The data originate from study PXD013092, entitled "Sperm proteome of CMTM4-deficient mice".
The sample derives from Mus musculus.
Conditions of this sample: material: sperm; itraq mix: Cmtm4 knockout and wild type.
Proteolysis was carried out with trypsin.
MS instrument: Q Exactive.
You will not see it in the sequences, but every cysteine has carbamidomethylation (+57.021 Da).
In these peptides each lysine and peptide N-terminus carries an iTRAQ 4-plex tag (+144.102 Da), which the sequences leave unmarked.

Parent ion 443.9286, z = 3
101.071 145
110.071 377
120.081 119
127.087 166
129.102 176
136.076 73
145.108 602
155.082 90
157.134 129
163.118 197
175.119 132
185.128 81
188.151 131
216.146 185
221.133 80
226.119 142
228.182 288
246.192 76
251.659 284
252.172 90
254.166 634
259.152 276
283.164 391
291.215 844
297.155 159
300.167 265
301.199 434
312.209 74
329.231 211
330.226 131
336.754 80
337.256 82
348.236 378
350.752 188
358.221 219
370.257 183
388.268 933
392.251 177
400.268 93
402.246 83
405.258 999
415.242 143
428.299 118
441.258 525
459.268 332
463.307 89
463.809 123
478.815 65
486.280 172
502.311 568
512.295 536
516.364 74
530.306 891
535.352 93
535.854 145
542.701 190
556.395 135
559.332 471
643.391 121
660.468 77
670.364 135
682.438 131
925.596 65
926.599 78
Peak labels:
405.258 y3
530.306 b4
291.215 y1
145.108 cleaved tag
502.311 y4
512.295 b4-H2O
441.258 b3-H2O
559.332 y5
348.236 y2
459.268 b3
251.659 y4^2
259.152 b1
358.221 b2
127.087 int GP-CO
101.071 immonium Q
670.364 y6-NH3
330.226 a2
157.134 int AI-CO
643.391 b5
155.082 int GP
185.128 int AI
Putative peptide: NVTAIQGPGGK
Estimated probability: 0.99
Next best: -
Modified residues: only the fixed ones
Elemental formula: C52[13C]6H100N16[15N]2O17
Calculated mass: 1328.7656 Da
Error: -1.2 ppm
Bonds covered: 10 of 10
From protein: Isocitrate dehydrogenase [NAD] subunit alpha, mitochondrial (Idh3a, Q9D6R2)
Residues: 67-77
Organism: Mus musculus
Observed mass: 1328.764 Da